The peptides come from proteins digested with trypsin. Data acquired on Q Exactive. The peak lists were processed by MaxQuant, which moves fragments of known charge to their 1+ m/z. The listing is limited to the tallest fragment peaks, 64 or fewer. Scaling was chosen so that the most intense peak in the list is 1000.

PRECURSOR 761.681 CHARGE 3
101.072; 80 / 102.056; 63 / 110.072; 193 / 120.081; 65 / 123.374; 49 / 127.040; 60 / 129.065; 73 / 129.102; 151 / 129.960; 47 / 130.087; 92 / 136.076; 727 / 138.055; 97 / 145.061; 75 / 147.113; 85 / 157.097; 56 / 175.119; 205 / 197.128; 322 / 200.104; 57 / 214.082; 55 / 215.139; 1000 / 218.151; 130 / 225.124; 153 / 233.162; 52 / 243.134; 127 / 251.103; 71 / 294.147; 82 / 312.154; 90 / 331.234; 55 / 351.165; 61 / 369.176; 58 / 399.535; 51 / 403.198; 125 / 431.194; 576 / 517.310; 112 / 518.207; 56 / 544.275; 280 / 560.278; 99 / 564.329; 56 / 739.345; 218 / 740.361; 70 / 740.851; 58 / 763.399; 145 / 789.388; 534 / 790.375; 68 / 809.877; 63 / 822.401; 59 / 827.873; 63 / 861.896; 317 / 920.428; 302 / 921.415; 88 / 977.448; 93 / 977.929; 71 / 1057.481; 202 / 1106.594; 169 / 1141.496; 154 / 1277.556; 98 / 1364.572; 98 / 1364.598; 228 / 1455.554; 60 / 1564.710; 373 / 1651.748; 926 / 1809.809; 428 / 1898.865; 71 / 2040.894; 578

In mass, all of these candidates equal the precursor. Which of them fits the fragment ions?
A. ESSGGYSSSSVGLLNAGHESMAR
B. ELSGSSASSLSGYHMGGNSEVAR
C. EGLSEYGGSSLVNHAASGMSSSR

Option: B; peptide: ELSGSSASSLSGYHMGGNSEVAR.

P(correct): 99%
Explained peaks:
102.06  a1
110.07  immonium H
136.08  immonium Y
145.06  internal-SG
175.12  y1
215.14  a2
225.12  b2-H2O
243.13  b2
312.15  b3-H2O
369.18  b4-H2O
544.28  y5-NH3
739.35  y14^2
789.39  y8
861.90  y17^2
920.43  y9
977.45  y20^2
1057.48  y10
1277.56  y12
1364.60  y13
1564.71  y15
1651.75  y16
1809.81  y18
2040.89  y21